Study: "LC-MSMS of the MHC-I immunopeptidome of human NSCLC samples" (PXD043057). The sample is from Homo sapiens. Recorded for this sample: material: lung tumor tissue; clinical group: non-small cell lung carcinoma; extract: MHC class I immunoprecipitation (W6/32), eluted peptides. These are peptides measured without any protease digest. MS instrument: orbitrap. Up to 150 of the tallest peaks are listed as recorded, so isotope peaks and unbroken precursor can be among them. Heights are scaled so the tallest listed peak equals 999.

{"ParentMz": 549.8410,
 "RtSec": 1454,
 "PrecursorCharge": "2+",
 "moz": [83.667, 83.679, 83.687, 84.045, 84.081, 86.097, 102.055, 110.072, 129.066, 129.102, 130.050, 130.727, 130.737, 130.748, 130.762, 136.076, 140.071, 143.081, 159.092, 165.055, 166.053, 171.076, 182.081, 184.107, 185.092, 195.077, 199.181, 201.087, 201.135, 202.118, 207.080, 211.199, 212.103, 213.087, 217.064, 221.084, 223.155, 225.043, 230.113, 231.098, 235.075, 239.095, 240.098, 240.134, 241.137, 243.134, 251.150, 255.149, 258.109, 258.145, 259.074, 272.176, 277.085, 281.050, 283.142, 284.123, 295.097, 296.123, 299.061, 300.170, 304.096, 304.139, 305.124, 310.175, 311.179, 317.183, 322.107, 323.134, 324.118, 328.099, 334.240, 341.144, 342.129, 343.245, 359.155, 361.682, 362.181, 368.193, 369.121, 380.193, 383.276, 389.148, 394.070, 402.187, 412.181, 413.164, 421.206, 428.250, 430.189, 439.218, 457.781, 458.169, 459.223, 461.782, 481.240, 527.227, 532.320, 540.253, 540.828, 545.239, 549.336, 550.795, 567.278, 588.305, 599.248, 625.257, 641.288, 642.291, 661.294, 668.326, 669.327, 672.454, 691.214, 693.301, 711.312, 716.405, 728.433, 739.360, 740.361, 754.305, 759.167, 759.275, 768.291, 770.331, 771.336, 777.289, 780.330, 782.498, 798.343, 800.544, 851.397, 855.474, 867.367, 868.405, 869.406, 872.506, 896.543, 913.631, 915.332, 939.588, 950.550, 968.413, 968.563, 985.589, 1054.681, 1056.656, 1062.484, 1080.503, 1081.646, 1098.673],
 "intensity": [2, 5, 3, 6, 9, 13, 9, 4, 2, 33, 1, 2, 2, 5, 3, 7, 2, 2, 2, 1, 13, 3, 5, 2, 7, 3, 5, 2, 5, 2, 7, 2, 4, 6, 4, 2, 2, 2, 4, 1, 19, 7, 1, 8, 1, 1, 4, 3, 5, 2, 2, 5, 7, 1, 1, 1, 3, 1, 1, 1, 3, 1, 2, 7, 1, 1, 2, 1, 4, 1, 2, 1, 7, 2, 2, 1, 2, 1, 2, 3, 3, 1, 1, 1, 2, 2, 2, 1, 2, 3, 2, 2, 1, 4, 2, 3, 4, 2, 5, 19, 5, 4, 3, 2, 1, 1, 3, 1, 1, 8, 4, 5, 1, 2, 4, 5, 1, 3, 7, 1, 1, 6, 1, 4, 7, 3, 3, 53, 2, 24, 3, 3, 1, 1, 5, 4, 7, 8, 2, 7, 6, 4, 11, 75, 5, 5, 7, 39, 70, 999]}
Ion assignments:
* 317.183 = y3+ +NAL
* 588.305 = y5+ +RD
* 716.405 = y6+ +K
* 872.506 = y7+ +R
* 985.589 = y8+ +I
* 383.276 = b3+ +IIR
* 334.240 = b5++ +KR
* 782.498 = b6+ +D
* 896.543 = b7+ +N
* 855.474 = y7-NH3+
* 428.250 = y7-NH3++
* 968.563 = y8-NH3+
* 950.550 = b8-NH3+
* 199.181 = a2+
* 540.828 = precursor-H2O++
* 1098.673 = precursor+
* 84.081 = immonium K-NH3
* 86.097 = immonium L/I
Interpretation: IIRKRDNAL
Est. probability: 0.90
Calculated monoisotopic mass: 1097.6669 Da; Precursor error: +0.5 ppm; Share of listed intensity explained: 66%; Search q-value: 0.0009; Measured neutral mass: 1097.667 Da; Order taken from the database: A8-L9
Apparently also in the isolation window: QTEATQEKY (2+, m/z 549.26): y1+ 182.081, b2+ 230.113, y2+ 310.175, b3+ 359.155, y3+ 439.218, y4+ 567.278, y5+ 668.326, y6+ 739.360, y7+ 868.405